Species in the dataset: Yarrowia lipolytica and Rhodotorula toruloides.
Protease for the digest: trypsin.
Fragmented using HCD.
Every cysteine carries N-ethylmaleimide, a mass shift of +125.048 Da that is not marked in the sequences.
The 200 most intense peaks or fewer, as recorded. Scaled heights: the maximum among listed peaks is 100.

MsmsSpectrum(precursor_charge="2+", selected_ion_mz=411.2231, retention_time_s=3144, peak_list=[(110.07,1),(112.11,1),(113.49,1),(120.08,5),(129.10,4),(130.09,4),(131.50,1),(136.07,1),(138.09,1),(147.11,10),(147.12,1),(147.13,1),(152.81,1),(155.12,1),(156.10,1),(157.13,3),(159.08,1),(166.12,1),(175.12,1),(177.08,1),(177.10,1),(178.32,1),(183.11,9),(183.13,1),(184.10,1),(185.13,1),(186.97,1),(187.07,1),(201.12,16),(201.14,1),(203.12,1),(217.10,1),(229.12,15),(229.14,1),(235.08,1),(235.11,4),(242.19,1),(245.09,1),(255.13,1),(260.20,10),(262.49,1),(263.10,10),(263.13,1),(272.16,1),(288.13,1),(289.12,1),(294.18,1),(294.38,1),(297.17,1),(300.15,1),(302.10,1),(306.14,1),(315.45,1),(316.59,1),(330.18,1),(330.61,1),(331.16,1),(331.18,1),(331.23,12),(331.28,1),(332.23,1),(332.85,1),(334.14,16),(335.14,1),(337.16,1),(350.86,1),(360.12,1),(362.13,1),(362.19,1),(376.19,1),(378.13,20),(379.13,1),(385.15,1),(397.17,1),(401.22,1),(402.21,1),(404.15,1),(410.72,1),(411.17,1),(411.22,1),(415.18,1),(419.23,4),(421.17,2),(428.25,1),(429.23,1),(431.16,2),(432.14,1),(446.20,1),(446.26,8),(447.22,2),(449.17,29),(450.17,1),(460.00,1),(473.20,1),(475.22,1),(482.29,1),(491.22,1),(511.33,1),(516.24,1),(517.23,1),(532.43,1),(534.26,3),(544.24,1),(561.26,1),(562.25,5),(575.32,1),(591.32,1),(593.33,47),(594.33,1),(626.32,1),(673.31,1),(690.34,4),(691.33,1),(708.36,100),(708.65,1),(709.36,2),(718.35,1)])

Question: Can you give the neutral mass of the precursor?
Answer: That works out to 820.432 Da: (m/z − 1.00728) × 2.

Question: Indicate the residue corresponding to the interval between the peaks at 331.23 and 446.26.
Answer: The match is aspartate (D): gap 115.03, residue mass 115.03.

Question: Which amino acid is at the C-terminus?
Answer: K = lysine.

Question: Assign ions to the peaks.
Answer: 147.11 [y1 +K], 260.20 [y2 +I], 331.23 [y3 +A], 446.26 [y4 +D], 593.33 [y5 +F], 297.17 [y5^2+], 708.36 [y6 +D], 229.12 [b2 +ID], 376.19 [b3 +F], 491.22 [b4 +D], 562.25 [b5 +A], 129.10 [y1-18], 130.09 [y1-17], 242.19 [y2-18], 428.25 [y4-18], 429.23 [y4-17], 575.32 [y5-18], 690.34 [y6-18], 691.33 [y6-17], 473.20 [b4-18], 544.24 [b5-18], 201.12 [a2], 534.26 [a5], 411.22 [prec^2+], 157.13 [AI-28 internal], 159.08 [DA-28 internal], 185.13 [AI internal], 187.07 [DA internal], 235.11 [DF-28 internal], 263.10 [DF internal], 300.15 [DAI internal], 334.14 [FDA internal], 378.13 [DFD internal], 447.22 [FDAI internal], 449.17 [DFDA internal], 120.08 [imm(F)], 332.23 [y3 iso1], 335.14 [FDA internal iso1], 450.17 [DFDA internal iso1], 594.33 [y5 iso1], 709.36 [y6 iso1]

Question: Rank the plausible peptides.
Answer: IDFDAIK (very strong)

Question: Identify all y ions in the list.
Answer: y1, y2, y3, y4, y5 and y6.

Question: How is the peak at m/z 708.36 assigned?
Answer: The peak at m/z 708.36 comes from y6, that is, the last 6 residues (DFDAIK), charge 1+.

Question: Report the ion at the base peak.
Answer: Peak at m/z 708.36, assigned y6: the last 6 residues (DFDAIK), charge 1+.